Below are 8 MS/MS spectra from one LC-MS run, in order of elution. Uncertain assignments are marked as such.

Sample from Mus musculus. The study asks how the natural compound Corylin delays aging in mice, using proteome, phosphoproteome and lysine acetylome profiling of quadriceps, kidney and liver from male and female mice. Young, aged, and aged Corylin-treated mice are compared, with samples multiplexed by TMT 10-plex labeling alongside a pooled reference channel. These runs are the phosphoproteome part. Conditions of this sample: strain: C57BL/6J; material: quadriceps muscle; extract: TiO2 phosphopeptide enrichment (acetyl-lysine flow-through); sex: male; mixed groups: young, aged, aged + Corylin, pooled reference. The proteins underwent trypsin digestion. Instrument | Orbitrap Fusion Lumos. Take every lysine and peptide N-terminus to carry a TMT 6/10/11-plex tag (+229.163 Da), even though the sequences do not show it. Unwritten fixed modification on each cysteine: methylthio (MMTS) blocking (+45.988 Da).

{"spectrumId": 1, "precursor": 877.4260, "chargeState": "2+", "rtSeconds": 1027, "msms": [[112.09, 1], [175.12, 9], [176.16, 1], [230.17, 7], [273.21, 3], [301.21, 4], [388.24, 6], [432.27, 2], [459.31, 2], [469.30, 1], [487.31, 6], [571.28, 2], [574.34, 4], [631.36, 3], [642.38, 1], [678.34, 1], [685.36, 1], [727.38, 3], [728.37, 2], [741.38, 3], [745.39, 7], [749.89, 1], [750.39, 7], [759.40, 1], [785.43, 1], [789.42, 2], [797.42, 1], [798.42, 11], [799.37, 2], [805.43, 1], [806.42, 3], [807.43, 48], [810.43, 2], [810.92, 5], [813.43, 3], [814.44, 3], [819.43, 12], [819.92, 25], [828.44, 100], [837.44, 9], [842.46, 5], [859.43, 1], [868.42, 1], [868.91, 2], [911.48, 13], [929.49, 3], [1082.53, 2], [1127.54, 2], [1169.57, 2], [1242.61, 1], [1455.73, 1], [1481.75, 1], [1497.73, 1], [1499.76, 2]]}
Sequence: ASVSGPNS(ph)PSETRR (prob. 0.95)
PTMs: phosphorylation on S8 | Mass error: +0.9 ppm
Ions assigned:
112.09  R-NH3 immonium
175.12  y1
230.17  cleaved tag
273.21  a1
301.21  b1
388.24  b2
432.27  y3
459.31  a3
469.30  b3-H2O
487.31  b3
571.28  PSETR internal
574.34  b4
631.36  b5
678.34  y13-H3PO4++
727.38  y6-H2O
728.37  y6-NH3
741.38  b13-H3PO4++
745.39  y6
828.44  p-H3PO4++
842.46  b7
868.42  p-H2O++
868.91  p-NH3++
911.48  b8-H3PO4
1082.53  y10-H3PO4
1169.57  y11-H3PO4
1481.75  b13-H3PO4

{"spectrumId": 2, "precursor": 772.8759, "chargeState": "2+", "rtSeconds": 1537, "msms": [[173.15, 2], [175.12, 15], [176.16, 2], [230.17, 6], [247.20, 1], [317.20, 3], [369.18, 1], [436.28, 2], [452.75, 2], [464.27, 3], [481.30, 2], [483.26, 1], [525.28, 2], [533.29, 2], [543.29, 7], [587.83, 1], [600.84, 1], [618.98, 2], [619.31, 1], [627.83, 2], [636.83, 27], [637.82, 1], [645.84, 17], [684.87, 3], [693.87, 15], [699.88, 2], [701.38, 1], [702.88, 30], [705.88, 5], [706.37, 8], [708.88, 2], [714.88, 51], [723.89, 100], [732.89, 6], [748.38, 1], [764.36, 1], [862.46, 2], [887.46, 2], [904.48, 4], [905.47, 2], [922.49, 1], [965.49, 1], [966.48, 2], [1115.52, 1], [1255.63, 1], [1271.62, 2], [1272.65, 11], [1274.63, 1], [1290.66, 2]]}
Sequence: SFS(ph)SQRPGVDR (prob. 0.65); or SFSS(ph)QRPGVDR (prob. 0.30)
Ions assigned under the best match:
175.12  y1
230.17  cleaved tag
317.20  b1
369.18  PGVD internal
436.28  a2
452.75  b6-H3PO4++
464.27  b2
525.28  y5-H2O
533.29  b3-H3PO4
543.29  y5
636.83  b10-H3PO4++
723.89  p-H3PO4++
748.38  b5-H3PO4
764.36  p-NH3++
904.48  b6-H3PO4
1272.65  b10-H3PO4

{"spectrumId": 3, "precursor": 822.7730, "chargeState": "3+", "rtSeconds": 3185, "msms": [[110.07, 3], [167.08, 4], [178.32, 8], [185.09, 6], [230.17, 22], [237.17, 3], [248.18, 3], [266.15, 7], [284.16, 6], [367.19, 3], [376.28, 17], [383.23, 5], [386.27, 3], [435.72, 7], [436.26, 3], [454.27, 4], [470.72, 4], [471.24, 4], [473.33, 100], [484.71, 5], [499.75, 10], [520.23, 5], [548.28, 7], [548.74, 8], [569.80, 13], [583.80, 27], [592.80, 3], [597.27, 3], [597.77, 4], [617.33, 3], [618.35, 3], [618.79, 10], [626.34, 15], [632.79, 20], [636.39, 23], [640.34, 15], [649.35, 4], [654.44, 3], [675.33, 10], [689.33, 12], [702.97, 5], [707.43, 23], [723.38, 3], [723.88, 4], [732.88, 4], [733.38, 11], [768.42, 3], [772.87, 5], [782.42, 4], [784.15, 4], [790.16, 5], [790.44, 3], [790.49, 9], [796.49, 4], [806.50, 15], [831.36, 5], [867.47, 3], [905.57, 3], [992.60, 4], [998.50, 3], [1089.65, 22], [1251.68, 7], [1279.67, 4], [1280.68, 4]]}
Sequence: RYS(ph)DHAGPAIPSVVAYPK (prob. 0.99)
PTMs: phosphorylation on S3 | Mass error: +4.0 ppm
Ions assigned:
110.07  H immonium
167.08  PS-H2O internal
185.09  PS internal
230.17  cleaved tag
237.17  y2++
266.15  PSV-H2O internal
284.16  PSV internal
367.19  b4-H3PO4++
376.28  y1
383.23  PSVV internal
386.27  b1
435.72  b5-H3PO4++
454.27  PSVVA internal
471.24  b6-H3PO4++
473.33  y2
484.71  b5++
499.75  b7-H3PO4++
520.23  b6++
548.28  b8-H3PO4++
548.74  b7++
583.80  b9-H3PO4++
597.27  b8++
597.77  b8++ M+1
617.33  PSVVAY internal
618.35  b3-H3PO4
632.79  b9++
636.39  y3
640.34  b10-H3PO4++
689.33  b10++
707.43  y4
733.38  b4-H3PO4
806.50  y5
831.36  b4
867.47  y15-NH3++
905.57  y6
992.60  y7
998.50  b7-H3PO4
1089.65  y8
1279.67  b10-H3PO4
1280.68  b10-H3PO4 M+1

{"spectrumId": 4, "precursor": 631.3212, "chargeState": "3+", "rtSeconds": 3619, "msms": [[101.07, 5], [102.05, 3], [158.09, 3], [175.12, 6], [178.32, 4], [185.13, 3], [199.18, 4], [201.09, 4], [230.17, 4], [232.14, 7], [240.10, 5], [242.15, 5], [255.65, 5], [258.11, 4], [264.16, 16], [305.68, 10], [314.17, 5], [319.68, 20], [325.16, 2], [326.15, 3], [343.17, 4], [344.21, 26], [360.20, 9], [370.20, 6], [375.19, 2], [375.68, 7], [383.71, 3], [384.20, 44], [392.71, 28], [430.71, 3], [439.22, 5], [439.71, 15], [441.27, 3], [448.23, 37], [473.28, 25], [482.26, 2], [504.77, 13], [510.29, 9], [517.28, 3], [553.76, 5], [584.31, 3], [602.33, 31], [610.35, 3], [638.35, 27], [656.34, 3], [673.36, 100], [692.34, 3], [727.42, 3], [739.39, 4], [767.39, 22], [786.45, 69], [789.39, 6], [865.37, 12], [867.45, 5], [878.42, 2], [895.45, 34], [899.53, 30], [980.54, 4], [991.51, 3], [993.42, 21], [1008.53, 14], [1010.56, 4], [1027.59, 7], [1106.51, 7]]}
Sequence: NPS(ph)QEQLIAELQGR (prob. 0.99)
PTMs: phosphorylation on S3 | Mass error: +0.8 ppm
Ions assigned:
101.07  Q immonium
102.05  E immonium
158.09  y1-NH3
175.12  y1
185.13  IA internal
201.09  AE internal
230.17  cleaved tag
232.14  y2
240.10  QE-H2O internal
242.15  QL internal
258.11  QE internal
314.17  IAE internal
343.17  y3-NH3
344.21  b1
360.20  y3
441.27  b2
473.28  y4
510.29  b3-H3PO4
584.31  y5-H2O
602.33  y5
638.35  b4-H3PO4
656.34  y6-NH3
673.36  y6
767.39  b5-H3PO4
786.45  y7
865.37  b5
895.45  b6-H3PO4
899.53  y8
993.42  b6
1008.53  b7-H3PO4
1010.56  y9-NH3
1027.59  y9
1106.51  b7

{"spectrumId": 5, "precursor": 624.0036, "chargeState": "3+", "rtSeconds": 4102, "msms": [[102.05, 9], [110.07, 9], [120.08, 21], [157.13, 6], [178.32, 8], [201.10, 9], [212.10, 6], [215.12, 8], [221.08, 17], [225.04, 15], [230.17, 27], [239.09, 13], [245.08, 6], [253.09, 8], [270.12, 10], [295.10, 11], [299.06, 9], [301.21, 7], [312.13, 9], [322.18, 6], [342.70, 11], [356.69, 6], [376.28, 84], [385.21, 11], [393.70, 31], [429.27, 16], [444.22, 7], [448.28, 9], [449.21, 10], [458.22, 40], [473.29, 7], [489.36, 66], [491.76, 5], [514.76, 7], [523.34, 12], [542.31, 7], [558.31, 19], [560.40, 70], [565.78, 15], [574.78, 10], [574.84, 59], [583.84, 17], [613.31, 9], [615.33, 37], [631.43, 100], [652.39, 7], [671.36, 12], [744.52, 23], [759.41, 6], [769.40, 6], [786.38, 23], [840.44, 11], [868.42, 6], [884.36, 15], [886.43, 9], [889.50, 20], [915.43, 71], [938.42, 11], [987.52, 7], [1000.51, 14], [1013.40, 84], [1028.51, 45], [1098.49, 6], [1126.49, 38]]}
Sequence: GSVS(ph)EDELIAAIK (prob. 0.98)
PTMs: phosphorylation on S4 | Mass error: -0.7 ppm
Ions assigned:
102.05  E immonium
230.17  cleaved tag
245.08  ED internal
376.28  y1
473.29  b3
489.36  y2
542.31  b4-H3PO4
560.40  y3
631.43  y4
671.36  b5-H3PO4
744.52  y5
786.38  b6-H3PO4
884.36  b6
915.43  b7-H3PO4
1013.40  b7
1028.51  b8-H3PO4
1098.49  a8
1126.49  b8

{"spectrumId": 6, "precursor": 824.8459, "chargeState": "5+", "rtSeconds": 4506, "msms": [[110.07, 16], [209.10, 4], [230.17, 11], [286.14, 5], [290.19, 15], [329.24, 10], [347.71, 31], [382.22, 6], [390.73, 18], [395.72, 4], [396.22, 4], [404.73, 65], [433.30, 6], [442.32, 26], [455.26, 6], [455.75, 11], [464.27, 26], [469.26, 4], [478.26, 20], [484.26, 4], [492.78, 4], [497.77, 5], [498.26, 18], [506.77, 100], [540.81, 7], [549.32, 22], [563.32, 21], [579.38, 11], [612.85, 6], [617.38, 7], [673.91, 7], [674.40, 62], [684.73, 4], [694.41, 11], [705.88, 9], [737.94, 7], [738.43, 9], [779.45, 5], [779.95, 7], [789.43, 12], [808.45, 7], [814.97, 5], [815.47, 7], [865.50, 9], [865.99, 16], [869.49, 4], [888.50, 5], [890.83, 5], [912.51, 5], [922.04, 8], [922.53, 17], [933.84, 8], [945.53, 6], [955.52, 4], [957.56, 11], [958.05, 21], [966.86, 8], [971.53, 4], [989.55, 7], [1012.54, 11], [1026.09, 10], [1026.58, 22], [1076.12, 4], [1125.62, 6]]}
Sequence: VIHDNFGIVEGLM(ox)TTVHAITAT(ph)QKTVDGPSGK (prob. 0.80); or VIHDNFGIVEGLM(ox)TTVHAIT(ph)ATQKTVDGPSGK (prob. 0.05)
Ions assigned under the best match:
110.07  H immonium
209.10  HA internal
230.17  cleaved tag
286.14  VEG internal
290.19  b3++
329.24  b1
347.71  b4++
395.72  b5-H2O++
396.22  b5-NH3++
404.73  b5++
433.30  y2
442.32  b2
469.26  b6-H2O++
478.26  b6++
497.77  b7-H2O++
498.26  b7-NH3++
506.77  b7++
563.32  b8++
579.38  b3
612.85  b9++
617.38  y4
673.91  y9++
674.40  y5
694.41  b4
705.88  b11++
737.94  y10++
738.43  y10++ M+1
779.45  y11-H3PO4++
779.95  y11-H3PO4++ M+1
789.43  y6
808.45  b5
814.97  y12-H3PO4++
815.47  y12-H3PO4++ M+1
865.50  y13-H3PO4++
865.99  y13-H3PO4++ M+1
888.50  y7
922.04  y14-H3PO4++
922.53  y14-H3PO4++ M+1
955.52  b6
957.56  y15-H3PO4++
958.05  y15-H3PO4++ M+1
989.55  y8
1012.54  b7
1026.09  y16-H3PO4++
1026.58  y16-H3PO4++ M+1
1125.62  b8

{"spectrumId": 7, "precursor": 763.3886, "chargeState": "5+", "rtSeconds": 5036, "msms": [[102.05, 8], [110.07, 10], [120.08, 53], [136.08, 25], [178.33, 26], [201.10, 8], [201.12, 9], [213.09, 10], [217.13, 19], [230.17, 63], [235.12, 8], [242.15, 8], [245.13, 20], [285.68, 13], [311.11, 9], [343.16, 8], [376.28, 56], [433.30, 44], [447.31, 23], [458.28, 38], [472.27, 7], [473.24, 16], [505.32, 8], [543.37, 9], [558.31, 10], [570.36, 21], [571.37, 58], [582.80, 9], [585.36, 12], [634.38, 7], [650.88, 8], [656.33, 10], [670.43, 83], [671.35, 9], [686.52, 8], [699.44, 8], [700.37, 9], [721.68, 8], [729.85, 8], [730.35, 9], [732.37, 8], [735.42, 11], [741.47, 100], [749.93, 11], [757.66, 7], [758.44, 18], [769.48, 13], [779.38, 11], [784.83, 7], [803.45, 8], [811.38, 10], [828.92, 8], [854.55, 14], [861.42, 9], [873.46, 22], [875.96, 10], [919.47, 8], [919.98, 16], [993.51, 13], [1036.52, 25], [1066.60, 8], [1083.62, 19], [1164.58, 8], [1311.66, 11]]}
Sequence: VEIVAINDPFIDLNYM(ox)VYM(ox)FQYDSTHGK (prob. 0.99)
PTMs: oxidation on M16 and oxidation on M19 | Mass error: +4.8 ppm
Ions assigned:
102.05  E immonium
110.07  H immonium
120.08  F immonium
136.08  Y immonium
213.09  DP internal
217.13  PF-CO internal
230.17  cleaved tag
245.13  PF internal
285.68  y3++
311.11  YM(ox) internal
343.16  IND internal
376.28  y1
433.30  y2
458.28  b2
473.24  DPFI internal
543.37  a3
570.36  y3
571.37  b3
582.80  y8++
656.33  y9++
670.43  b4
700.37  PFIDLN internal
729.85  y10++
730.35  y10++ M+1
741.47  b5
758.44  y5
779.38  y11-CH4SO++
811.38  y11++
854.55  b6
873.46  y6
1036.52  y7
1066.60  b8-NH3
1083.62  b8
1164.58  y8
1311.66  y9

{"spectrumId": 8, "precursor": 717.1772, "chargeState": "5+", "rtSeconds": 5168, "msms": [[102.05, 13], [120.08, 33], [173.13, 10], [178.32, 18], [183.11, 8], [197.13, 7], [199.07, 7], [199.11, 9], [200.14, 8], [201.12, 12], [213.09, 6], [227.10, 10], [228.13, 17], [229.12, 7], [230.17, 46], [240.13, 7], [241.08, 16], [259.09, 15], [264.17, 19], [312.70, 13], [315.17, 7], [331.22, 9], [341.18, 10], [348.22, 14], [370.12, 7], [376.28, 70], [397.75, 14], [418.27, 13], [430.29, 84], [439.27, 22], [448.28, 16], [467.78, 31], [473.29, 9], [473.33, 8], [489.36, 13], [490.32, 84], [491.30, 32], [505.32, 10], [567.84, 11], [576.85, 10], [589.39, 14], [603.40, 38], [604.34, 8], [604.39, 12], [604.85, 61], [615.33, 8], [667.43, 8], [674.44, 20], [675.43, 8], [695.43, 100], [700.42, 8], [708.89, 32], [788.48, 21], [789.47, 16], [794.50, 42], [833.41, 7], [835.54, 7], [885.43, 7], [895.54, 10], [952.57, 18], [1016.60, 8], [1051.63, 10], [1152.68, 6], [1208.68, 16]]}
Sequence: TVPPAVTGVTFLS(ph)GGQSEEEASINLNAINK (prob. 0.30); or TVPPAVTGVTFLSGGQSEEEAS(ph)INLNAINK (prob. 0.30); or TVPPAVTGVTFLSGGQS(ph)EEEASINLNAINK (prob. 0.25)
Ions assigned under the best match:
102.05  E immonium
120.08  F immonium
173.13  VT-CO internal
183.11  VT-H2O internal
197.13  VP internal
200.14  IN-CO internal
201.12  VT internal
228.13  IN internal
230.17  cleaved tag
241.08  EE-H2O internal
259.09  EE internal
315.17  SIN internal
331.22  b1
376.28  y1
430.29  b2
473.29  y2-NH3
490.32  y2
603.40  y3
667.43  a5
674.44  y4
695.43  b5
788.48  y5
794.50  b6
895.54  b7
952.57  b8
1051.63  b9
1152.68  b10